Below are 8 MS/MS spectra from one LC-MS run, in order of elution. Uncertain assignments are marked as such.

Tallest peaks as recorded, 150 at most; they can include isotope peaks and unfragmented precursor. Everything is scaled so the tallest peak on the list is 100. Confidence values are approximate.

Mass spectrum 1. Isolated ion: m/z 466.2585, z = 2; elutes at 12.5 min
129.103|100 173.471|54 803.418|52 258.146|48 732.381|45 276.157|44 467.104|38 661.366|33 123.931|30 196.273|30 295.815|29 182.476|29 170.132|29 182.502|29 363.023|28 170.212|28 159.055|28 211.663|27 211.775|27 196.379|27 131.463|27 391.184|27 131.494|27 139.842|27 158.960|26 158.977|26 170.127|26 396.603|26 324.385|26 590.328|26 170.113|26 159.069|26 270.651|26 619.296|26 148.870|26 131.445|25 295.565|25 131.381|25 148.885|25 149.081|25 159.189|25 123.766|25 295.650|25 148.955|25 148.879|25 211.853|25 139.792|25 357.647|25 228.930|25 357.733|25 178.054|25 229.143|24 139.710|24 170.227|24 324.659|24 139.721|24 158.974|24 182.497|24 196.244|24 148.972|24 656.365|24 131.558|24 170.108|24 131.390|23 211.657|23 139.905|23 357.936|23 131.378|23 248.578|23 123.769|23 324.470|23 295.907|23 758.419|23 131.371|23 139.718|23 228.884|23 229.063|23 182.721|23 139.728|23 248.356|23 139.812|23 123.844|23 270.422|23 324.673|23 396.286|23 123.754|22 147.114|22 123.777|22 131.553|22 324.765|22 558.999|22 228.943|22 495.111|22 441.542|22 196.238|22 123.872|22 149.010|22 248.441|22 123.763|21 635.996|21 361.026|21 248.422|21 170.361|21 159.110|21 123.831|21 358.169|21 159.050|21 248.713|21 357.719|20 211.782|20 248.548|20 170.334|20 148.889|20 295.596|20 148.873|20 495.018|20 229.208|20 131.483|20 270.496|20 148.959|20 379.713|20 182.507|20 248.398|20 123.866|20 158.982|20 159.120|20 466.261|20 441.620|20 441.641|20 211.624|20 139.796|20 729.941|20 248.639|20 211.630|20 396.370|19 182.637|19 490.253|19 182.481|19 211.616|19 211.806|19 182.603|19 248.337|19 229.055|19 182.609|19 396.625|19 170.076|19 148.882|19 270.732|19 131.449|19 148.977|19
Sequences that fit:
  KALEVDEK - 85%
Molecular formula: C40H70N10O15; Cleavages seen: 7 of 7; Taxon: Kuenenia stuttgartiensis
Peak annotations: 129.103 (y1-H2O) | 147.114 (y1) | 258.146 (y2-H2O) | 276.157 (y2) | 391.184 (y3) | 466.261 (parent++) | 490.253 (y4) | 619.296 (y5) | 656.365 (b6) | 732.381 (y6) | 803.418 (y7)

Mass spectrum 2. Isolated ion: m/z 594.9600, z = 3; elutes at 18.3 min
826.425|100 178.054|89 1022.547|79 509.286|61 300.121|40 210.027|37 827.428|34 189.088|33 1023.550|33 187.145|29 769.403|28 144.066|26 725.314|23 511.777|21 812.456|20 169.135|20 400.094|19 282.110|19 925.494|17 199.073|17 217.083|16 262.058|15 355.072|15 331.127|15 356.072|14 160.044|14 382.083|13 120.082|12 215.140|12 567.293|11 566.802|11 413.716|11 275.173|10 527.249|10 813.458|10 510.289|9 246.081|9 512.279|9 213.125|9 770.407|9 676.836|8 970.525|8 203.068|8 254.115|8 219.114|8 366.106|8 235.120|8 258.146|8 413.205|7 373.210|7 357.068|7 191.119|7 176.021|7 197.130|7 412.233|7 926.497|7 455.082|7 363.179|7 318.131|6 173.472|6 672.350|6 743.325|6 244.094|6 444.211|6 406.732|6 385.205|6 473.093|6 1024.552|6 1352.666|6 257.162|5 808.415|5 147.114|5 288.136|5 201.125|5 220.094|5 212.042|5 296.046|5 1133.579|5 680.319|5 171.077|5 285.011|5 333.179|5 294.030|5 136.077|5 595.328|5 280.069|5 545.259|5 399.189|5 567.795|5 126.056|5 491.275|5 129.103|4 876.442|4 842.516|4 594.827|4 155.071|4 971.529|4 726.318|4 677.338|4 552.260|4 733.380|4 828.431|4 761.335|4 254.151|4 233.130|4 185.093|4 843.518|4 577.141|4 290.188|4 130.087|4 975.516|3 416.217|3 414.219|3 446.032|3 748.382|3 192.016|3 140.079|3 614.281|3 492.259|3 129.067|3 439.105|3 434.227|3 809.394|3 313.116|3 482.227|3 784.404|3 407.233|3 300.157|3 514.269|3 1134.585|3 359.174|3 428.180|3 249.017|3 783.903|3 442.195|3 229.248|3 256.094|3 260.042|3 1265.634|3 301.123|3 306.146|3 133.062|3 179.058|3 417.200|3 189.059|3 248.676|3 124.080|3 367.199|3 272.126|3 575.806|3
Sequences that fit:
  DTTLSDQPVGPYPHQK - 99%
Molecular formula: C78H119N21O27; Cleavages seen: 14 of 15; Taxon: Kuenenia stuttgartiensis
Peak annotations: 129.103 (y1-H2O) | 130.087 (y1-NH3) | 136.077 (imm. Y) | 147.114 (y1) | 169.135 (int(PV-CO)) | 187.145 (int(TL-CO)) | 189.088 (a2) | 197.130 (int(PV)) | 199.073 (b2-H2O) | 201.125 (int(LS)) | 203.068 (int(SD)) | 215.140 (int(TL)) | 217.083 (b2) | 235.120 (int(PH)) | 244.094 (int(DQ)) | 254.151 (int(PVG)) | 257.162 (y2-H2O) | 258.146 (y2-NH3) | 275.173 (y2) | 300.121 (b3-H2O) | 301.123 (b3-H2O isotope) | 313.116 (int(SDQ-H2O)) | 318.131 (b3) | 331.127 (int(SDQ)) | 363.179 (int(PHQ)) | 385.205 (y6++) | 412.233 (y3) | 413.205 (b4-H2O) | 413.716 (y7++) | 414.219 (y7++ isotope) | 417.200 (int(TLSD)) | 428.180 (int(SDQP)) | 444.211 (int(LSDQ)) | 491.275 (y4-H2O) | 492.259 (y4-NH3) | 509.286 (y4) | 510.289 (y4 isotope) | 511.777 (y9++) | 512.279 (y9++ isotope) | 514.269 (int(PVGPY)) | 567.293 (y10-NH3++) | 567.795 (y10-NH3++ isotope) | 575.806 (y10++) | 672.350 (y5) | 676.836 (y12++) | 677.338 (y12++ isotope) | 733.380 (y13++) | 743.325 (b7-H2O) | 761.335 (b7) | 769.403 (y6) | 770.407 (y6 isotope) | 783.903 (y14++) | 784.404 (y14++ isotope) | 809.394 (y7-NH3) | 826.425 (y7) | 827.428 (y7 isotope) | 828.431 (y7 2nd isotope) | 925.494 (y8) | 926.497 (y8 isotope) | 1022.547 (y9) | 1023.550 (y9 isotope) | 1024.552 (y9 2nd isotope) | 1133.579 (y10-NH3) | 1134.585 (y10-NH3 isotope) | 1265.634 (y11) | 1352.666 (y12)

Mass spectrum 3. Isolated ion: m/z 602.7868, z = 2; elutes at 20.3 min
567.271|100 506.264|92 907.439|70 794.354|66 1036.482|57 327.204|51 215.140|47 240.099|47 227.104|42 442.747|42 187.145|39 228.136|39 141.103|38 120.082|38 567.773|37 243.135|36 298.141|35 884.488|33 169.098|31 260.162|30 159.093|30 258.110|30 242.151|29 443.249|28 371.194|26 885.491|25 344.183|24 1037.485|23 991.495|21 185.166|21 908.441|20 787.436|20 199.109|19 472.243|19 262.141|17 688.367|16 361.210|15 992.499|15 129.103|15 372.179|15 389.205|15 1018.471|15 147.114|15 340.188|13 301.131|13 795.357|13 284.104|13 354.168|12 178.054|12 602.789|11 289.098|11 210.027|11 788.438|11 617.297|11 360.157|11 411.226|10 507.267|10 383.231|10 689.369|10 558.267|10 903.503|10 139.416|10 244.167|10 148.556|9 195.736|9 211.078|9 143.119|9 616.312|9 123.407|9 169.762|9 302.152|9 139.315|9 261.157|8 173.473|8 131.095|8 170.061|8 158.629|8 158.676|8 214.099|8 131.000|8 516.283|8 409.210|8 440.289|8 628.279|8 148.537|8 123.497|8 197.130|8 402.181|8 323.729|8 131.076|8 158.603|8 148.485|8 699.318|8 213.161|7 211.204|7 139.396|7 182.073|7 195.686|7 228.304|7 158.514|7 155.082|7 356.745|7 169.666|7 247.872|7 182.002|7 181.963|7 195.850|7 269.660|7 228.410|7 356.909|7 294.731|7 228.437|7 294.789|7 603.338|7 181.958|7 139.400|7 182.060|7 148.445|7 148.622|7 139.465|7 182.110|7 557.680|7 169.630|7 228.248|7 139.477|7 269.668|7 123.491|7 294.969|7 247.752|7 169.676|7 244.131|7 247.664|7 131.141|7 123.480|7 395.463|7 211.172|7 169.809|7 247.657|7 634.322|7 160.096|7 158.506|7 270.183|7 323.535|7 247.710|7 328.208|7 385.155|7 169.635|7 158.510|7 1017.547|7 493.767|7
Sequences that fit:
  APEIC[+57.0215]QPFDK - 99%
Molecular formula: C53H81N13O17S; Cleavages seen: 9 of 9; Taxon: Kuenenia stuttgartiensis
Peak annotations: 120.082 (imm. F) | 129.103 (y1-H2O) | 141.103 (a2) | 147.114 (y1) | 169.098 (b2) | 244.131 (y2-H2O) | 262.141 (y2) | 298.141 (b3) | 340.188 (int(PEI)) | 360.157 (int(PFD)) | 383.231 (a4) | 402.181 (int(IC[+57.0215]Q)) | 409.210 (y3) | 411.226 (b4) | 506.264 (y4) | 507.267 (y4 isotope) | 558.267 (y9-H2O++) | 567.271 (y9++) | 567.773 (y9++ isotope) | 602.789 (parent++) | 616.312 (y5-H2O) | 617.297 (y5-NH3) | 628.279 (int(PEIC[+57.0215]Q)) | 634.322 (y5) | 699.318 (b6) | 794.354 (y6) | 795.357 (y6 isotope) | 907.439 (y7) | 908.441 (y7 isotope) | 1018.471 (y8-H2O) | 1036.482 (y8) | 1037.485 (y8 isotope)

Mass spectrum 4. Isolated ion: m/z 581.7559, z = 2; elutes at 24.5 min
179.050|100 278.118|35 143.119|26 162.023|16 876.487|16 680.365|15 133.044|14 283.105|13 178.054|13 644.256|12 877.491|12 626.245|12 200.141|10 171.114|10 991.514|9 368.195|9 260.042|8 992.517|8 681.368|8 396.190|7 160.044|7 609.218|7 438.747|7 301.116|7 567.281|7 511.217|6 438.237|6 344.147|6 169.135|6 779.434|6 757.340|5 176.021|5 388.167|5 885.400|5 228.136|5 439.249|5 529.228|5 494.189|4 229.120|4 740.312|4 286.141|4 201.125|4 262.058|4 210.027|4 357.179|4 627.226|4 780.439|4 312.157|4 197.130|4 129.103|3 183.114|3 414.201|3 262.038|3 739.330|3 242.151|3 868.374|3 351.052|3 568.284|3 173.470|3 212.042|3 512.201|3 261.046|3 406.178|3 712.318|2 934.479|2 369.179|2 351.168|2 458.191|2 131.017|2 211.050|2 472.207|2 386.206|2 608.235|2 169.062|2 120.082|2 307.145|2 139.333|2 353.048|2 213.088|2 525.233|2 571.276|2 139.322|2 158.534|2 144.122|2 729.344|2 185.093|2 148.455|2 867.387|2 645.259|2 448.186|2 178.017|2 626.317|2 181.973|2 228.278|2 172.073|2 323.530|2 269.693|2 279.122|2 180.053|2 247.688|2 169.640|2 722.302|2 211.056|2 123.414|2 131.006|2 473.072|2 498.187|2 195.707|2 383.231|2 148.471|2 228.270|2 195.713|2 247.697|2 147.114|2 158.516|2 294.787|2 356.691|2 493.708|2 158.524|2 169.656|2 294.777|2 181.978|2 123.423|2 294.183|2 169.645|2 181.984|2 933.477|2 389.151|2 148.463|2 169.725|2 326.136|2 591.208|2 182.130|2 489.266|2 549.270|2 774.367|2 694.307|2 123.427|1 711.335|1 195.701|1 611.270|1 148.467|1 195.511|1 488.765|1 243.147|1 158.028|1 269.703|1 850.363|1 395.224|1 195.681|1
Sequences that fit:
  EGNLDDIQVC[+57.0215] - 99%
Molecular formula: C46H75N13O20S; Cleavages seen: 7 of 9
Peak annotations: 133.044 (imm. C(cam)) | 169.062 (b2-H2O) | 179.050 (y1) | 180.053 (y1 isotope) | 278.118 (y2) | 279.122 (y2 isotope) | 283.105 (b3-H2O) | 301.116 (b3) | 344.147 (int(LDD)) | 357.179 (int(DIQ)) | 386.206 (a4) | 388.167 (y3-H2O) | 389.151 (y3-NH3) | 396.190 (b4-H2O) | 406.178 (y3) | 414.201 (b4) | 458.191 (int(NLDD)) | 472.207 (int(DDIQ)) | 511.217 (b5-H2O) | 512.201 (b5-NH3) | 529.228 (b5) | 626.245 (b6-H2O) | 627.226 (b6-NH3) | 644.256 (b6) | 645.259 (b6 isotope) | 729.344 (a7) | 739.330 (b7-H2O) | 740.312 (b7-NH3) | 757.340 (b7) | 867.387 (b8-H2O) | 868.374 (b8-NH3) | 885.400 (b8)

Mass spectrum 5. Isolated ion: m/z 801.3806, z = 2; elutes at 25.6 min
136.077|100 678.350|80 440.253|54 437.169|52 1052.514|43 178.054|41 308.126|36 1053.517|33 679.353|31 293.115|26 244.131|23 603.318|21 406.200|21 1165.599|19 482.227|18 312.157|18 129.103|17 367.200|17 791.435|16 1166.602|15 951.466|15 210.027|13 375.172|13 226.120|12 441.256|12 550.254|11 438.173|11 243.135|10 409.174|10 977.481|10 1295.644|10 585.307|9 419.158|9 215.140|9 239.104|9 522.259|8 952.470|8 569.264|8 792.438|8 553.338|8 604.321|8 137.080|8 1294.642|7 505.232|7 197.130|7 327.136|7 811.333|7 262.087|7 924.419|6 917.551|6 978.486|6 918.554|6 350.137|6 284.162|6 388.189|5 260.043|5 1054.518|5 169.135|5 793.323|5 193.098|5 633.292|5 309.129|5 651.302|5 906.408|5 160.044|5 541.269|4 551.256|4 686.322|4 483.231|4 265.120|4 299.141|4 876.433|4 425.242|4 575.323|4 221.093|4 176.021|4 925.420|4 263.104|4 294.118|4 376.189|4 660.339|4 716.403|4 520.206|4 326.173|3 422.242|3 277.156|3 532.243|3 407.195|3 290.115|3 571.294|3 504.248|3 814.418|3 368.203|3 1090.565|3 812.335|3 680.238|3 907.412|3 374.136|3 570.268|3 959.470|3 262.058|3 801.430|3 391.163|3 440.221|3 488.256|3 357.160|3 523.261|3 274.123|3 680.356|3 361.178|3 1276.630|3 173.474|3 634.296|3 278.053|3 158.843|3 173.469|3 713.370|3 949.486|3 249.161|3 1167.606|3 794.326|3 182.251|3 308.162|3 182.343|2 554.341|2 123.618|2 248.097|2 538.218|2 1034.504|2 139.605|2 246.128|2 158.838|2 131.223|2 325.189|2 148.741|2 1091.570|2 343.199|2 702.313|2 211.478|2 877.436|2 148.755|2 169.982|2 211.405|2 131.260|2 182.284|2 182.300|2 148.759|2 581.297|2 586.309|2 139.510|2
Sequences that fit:
  SGYEITC[+57.0215]LPVDKYG - 99%
Molecular formula: C71H108N16O24S; Cleavages seen: 10 of 13
Peak annotations: 136.077 (imm. Y) | 137.080 (imm. Y isotope) | 169.135 (int(PV-CO)) | 197.130 (int(PV)) | 215.140 (int(IT)) | 221.093 (y2-H2O) | 239.104 (y2) | 243.135 (int(EI)) | 244.131 (int(DK)) | 246.128 (int(C[+57.0215]L-CO)) | 262.087 (int(TC[+57.0215])) | 265.120 (int(YE-CO)) | 274.123 (int(C[+57.0215]L)) | 290.115 (b3-H2O) | 293.115 (int(YE)) | 294.118 (int(YE) isotope) | 308.126 (b3) | 309.129 (b3 isotope) | 312.157 (int(PVD)) | 343.199 (int(VDK)) | 350.137 (int(GYE)) | 357.160 (int(ITC[+57.0215]-H2O)) | 367.200 (y3) | 368.203 (y3 isotope) | 375.172 (int(ITC[+57.0215])) | 388.189 (int(YEI-H2O)) | 406.200 (int(YEI)) | 407.195 (int(DKY)) | 409.174 (a4) | 419.158 (b4-H2O) | 425.242 (int(LPVD)) | 437.169 (b4) | 438.173 (b4 isotope) | 440.253 (int(PVDK)) | 441.256 (int(PVDK) isotope) | 482.227 (y4) | 483.231 (y4 isotope) | 488.256 (int(ITC[+57.0215]L)) | 522.259 (a5) | 523.261 (a5 isotope) | 532.243 (b5-H2O) | 550.254 (b5) | 551.256 (b5 isotope) | 581.297 (y5) | 603.318 (int(PVDKY)) | 604.321 (int(PVDKY) isotope) | 633.292 (b6-H2O) | 634.296 (b6-H2O isotope) | 651.302 (b6) | 660.339 (y6-H2O) | 678.350 (y6) | 679.353 (y6 isotope) | 680.356 (y6 2nd isotope) | 791.435 (y7) | 792.438 (y7 isotope) | 793.323 (b7-H2O) | 794.326 (b7-H2O isotope) | 811.333 (b7) | 812.335 (b7 isotope) | 906.408 (b8-H2O) | 907.412 (b8-H2O isotope) | 924.419 (b8) | 925.420 (b8 isotope) | 951.466 (y8) | 952.470 (y8 isotope) | 1034.504 (y9-H2O) | 1052.514 (y9) | 1053.517 (y9 isotope) | 1054.518 (y9 2nd isotope) | 1165.599 (y10) | 1166.602 (y10 isotope) | 1167.606 (y10 2nd isotope) | 1276.630 (y11-H2O) | 1294.642 (y11) | 1295.644 (y11 isotope)

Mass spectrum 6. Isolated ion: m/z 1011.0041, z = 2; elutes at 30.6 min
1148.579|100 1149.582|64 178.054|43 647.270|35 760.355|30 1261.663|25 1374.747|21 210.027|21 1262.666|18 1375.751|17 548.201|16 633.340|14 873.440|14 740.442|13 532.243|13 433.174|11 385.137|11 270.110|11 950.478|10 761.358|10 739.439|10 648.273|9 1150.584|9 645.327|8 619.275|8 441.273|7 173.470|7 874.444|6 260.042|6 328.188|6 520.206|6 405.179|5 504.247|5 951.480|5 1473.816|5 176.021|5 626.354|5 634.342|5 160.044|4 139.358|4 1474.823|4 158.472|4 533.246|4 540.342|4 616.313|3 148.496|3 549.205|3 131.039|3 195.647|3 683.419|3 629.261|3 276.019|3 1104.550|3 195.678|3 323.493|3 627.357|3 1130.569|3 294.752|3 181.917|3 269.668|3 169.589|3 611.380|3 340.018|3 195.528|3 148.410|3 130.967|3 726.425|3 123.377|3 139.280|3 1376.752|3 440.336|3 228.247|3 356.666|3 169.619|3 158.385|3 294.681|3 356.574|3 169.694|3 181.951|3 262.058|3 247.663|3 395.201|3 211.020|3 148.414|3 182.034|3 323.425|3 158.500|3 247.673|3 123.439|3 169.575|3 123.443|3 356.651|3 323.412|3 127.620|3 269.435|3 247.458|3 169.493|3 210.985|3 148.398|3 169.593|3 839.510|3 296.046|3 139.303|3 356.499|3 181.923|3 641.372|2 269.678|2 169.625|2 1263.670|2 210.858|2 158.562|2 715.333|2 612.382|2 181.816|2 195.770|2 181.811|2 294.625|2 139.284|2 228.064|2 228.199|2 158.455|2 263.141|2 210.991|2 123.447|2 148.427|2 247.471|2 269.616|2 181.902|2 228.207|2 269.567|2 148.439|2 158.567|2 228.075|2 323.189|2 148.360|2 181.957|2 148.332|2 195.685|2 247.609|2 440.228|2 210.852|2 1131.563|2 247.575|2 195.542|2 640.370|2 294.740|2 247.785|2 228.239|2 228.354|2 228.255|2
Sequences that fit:
  DPGDYVIIPTPGYPPYTR - 90%
Molecular formula: C95H137N21O28; Cleavages seen: 8 of 17; Taxon: Kuenenia stuttgartiensis
Peak annotations: 263.141 (int(YV)) | 270.110 (b3) | 385.137 (b4) | 433.174 (int(PGDY)) | 520.206 (a5) | 532.243 (int(PGDYV)) | 533.246 (int(PGDYV) isotope) | 548.201 (b5) | 549.205 (b5 isotope) | 616.313 (y5-NH3) | 619.275 (a6) | 629.261 (b6-H2O) | 633.340 (y5) | 634.342 (y5 isotope) | 645.327 (int(PGDYVI)) | 647.270 (b6) | 648.273 (b6 isotope) | 760.355 (b7) | 761.358 (b7 isotope) | 873.440 (b8) | 874.444 (b8 isotope) | 950.478 (y8) | 951.480 (y8 isotope) | 1130.569 (y10-H2O) | 1131.563 (y10-H2O isotope) | 1148.579 (y10) | 1149.582 (y10 isotope) | 1150.584 (y10 2nd isotope) | 1261.663 (y11) | 1262.666 (y11 isotope) | 1263.670 (y11 2nd isotope) | 1374.747 (y12) | 1375.751 (y12 isotope) | 1376.752 (y12 2nd isotope) | 1473.816 (y13) | 1474.823 (y13 isotope)

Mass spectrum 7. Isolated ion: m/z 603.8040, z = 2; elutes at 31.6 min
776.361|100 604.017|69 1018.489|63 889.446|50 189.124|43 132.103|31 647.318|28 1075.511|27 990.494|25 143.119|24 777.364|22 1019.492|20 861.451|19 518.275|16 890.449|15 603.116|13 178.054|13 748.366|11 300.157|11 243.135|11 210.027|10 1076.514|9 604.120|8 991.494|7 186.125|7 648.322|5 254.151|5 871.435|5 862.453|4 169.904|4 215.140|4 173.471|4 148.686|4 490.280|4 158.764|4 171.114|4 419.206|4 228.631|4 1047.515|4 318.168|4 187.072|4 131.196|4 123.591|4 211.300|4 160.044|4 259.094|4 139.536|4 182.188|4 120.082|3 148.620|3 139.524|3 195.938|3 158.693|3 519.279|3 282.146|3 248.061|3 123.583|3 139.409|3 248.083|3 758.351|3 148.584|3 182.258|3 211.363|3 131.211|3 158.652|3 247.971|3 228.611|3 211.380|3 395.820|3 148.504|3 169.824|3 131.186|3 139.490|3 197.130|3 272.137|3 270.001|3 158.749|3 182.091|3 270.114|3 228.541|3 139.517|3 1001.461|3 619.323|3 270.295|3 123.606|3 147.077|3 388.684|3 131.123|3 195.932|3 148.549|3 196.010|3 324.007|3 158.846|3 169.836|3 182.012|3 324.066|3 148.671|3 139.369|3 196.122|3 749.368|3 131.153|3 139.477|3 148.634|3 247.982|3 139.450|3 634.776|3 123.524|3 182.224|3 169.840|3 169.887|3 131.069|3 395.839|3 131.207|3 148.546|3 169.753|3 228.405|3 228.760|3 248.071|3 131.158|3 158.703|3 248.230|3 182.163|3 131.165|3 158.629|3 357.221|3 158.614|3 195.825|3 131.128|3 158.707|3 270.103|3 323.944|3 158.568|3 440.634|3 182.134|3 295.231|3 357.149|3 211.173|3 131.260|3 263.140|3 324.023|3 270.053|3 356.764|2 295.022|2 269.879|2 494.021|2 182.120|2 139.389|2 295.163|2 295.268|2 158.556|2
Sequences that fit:
  RDFVEELEGL - 99%
Molecular formula: C53H83N13O19; Cleavages seen: 8 of 9; Taxon: Kuenenia stuttgartiensis
Peak annotations: 120.082 (imm. F) | 132.103 (y1) | 171.114 (y2-H2O) | 187.072 (int(EG)) | 189.124 (y2) | 215.140 (int(EL-CO)) | 243.135 (int(EL)) | 259.094 (int(EE)) | 272.137 (b2) | 300.157 (y3-H2O) | 318.168 (y3) | 388.684 (b6++) | 419.206 (b3) | 490.280 (a4) | 518.275 (b4) | 519.279 (b4 isotope) | 619.323 (a5) | 647.318 (b5) | 648.322 (b5 isotope) | 748.366 (a6) | 749.368 (a6 isotope) | 758.351 (b6-H2O) | 776.361 (b6) | 777.364 (b6 isotope) | 861.451 (a7) | 862.453 (a7 isotope) | 871.435 (b7-H2O) | 889.446 (b7) | 890.449 (b7 isotope) | 990.494 (a8) | 991.494 (a8 isotope) | 1001.461 (b8-NH3) | 1018.489 (b8) | 1019.492 (b8 isotope) | 1047.515 (a9) | 1075.511 (b9) | 1076.514 (b9 isotope)

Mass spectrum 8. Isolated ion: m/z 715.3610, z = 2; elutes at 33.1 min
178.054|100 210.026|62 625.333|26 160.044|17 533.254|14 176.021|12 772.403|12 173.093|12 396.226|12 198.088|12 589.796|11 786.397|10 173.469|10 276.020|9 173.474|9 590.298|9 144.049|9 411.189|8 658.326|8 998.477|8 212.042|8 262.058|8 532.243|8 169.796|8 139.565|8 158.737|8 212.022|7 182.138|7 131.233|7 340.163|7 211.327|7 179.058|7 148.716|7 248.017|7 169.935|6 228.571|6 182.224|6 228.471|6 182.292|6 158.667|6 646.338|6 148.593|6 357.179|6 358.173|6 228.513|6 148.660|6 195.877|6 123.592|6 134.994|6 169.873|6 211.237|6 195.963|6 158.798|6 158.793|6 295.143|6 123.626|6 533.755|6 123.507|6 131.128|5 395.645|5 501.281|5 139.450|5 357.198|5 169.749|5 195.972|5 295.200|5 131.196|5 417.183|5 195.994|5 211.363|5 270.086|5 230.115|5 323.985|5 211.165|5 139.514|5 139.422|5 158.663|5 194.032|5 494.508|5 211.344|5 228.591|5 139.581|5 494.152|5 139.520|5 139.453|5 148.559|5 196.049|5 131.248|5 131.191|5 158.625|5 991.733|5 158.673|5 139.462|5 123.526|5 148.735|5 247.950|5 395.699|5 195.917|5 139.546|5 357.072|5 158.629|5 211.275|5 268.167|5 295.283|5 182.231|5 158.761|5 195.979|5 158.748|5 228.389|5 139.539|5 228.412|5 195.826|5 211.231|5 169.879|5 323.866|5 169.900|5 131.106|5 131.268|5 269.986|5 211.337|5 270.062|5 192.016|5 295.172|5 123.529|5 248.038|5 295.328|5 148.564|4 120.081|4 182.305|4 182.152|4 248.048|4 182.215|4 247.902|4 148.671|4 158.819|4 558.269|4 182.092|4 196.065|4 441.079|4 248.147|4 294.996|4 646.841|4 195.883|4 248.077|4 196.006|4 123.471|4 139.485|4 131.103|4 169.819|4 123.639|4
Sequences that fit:
  QIDAMVFPGIQGGP - 30%
  IQDAMVFPGIQGGP - 30%
Peak annotations (best match): 120.081 (imm. F) | 173.093 (y2) | 230.115 (y3) | 340.163 (y4-H2O) | 357.179 (b3) | 358.173 (y4) | 411.189 (b4-NH3) | 625.333 (y7) | 658.326 (b6) | 772.403 (y8)

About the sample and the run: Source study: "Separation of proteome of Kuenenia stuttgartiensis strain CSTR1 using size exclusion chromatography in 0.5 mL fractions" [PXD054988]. In terms of species, the sample is from Candidatus Kuenenia stuttgartensis. Cell extract of the anammox bacterium Kuenenia stuttgartiensis strain CSTR1 was separated by size exclusion chromatography into 0.5 mL fractions. Each fraction and the crude extract were analysed by shotgun proteomics to map protein elution profiles. Recorded for this sample: run type: fraction series; strain: CSTR1; material: cell extract; extract: size exclusion fraction F17 (0.5 mL); fraction: F17. The proteins had been digested by trypsin. Mass spectrometer Orbitrap Fusion, fragmentation HCD.